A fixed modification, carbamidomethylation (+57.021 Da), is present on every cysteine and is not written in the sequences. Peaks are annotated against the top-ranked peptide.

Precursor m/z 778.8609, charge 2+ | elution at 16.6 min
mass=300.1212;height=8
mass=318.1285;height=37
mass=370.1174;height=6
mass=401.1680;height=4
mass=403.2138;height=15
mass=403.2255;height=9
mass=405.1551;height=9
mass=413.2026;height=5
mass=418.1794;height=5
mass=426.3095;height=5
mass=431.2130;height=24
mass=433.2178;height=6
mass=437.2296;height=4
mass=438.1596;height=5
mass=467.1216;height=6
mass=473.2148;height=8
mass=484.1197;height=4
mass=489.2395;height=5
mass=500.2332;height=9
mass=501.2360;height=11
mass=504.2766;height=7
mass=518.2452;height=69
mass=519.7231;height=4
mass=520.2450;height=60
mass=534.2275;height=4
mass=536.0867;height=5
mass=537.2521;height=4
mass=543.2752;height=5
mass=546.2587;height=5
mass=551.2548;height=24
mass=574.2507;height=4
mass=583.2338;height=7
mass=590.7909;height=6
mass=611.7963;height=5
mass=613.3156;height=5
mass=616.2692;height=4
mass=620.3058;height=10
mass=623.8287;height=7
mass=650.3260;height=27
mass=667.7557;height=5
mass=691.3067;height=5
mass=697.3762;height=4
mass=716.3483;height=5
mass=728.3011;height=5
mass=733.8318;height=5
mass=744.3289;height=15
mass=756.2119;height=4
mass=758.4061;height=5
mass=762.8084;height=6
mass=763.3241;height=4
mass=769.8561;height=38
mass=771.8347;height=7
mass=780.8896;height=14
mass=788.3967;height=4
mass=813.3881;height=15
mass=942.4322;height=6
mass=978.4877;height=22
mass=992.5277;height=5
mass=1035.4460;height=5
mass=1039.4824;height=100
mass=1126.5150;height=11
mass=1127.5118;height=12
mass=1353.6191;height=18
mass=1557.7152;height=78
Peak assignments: {"551.2548": "y4", "650.3260": "y5 +V", "813.3881": "y6 +Y", "942.4322": "y7 +E", "1039.4824": "y8 +P", "520.2450": "y8^2+", "1126.5150": "y9 +S", "620.3058": "y10^2+ +L", "318.1285": "b3 +TTD", "431.2130": "b4 +L", "518.2452": "b5 +S", "534.2275": "y4-17", "300.1212": "b3-18", "413.2026": "b4-18", "500.2332": "b5-18", "769.8561": "prec-18^2+", "1127.5118": "y9 13C"}
Top candidate: TTDLSPEYVDFNR
Confidence: 0.99
Also possible: none
Mods: none; Molecular formula: C68H101N17O25; Monoisotopic mass: 1555.7155 Da; Precursor mass error: -5.3 ppm; Bond coverage: 7 of 12; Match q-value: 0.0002; Taxon: Akkermansia muciniphila; Measured neutral mass: 1555.707 Da; Termini: one end was not made by the enzyme

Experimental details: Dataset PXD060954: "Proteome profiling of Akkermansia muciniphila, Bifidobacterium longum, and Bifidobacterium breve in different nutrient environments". In terms of species, the sample is from Akkermansia muciniphila ATCC BAA-835. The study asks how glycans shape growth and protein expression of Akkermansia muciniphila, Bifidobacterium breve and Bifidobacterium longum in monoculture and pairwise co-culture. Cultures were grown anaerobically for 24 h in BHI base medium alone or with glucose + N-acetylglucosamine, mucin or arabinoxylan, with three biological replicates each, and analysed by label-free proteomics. Digestion protease: trypsin. The peptides were measured on timsTOF Pro.